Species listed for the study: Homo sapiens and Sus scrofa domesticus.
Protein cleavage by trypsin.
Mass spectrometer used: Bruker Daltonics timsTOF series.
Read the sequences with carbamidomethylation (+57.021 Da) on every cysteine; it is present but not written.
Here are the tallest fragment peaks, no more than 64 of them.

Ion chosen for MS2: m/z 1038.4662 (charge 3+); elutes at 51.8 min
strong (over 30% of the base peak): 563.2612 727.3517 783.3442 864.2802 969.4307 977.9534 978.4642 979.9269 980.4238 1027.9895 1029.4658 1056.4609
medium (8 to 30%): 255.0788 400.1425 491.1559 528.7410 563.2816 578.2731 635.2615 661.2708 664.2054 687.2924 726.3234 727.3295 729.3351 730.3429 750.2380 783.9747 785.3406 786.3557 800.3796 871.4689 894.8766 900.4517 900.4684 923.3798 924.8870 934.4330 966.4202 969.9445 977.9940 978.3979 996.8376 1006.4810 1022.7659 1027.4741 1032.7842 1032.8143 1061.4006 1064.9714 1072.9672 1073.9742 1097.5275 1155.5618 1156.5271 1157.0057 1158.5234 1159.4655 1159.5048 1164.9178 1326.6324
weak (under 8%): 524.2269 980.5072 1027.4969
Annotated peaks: 563.2612 is y5, 726.3234 is y6 +Y, 783.3442 is y7 +G, 969.4307 is y8 +W, 1056.4609 is y9 +S, 528.7410 is y9(2+), 578.2731 is y10(2+) +V, 727.3517 is y13(2+) +QGI, 934.4330 is y17(2+), 977.9534 is y18(2+) +S, 1027.4969 is y19(2+) +V, 491.1559 is b4, 750.2380 is b7 +GDS, 864.2802 is b9 +GG, 1159.4655 is b12 +PVV, 1032.7842 is precursor-17(3+)
Ranking:
- DSCQGDSGGPVVSN[Deamidated]GELQGIVSWGYGCAQK (confidence 0.70)
Neutral mass: 3112.377 Da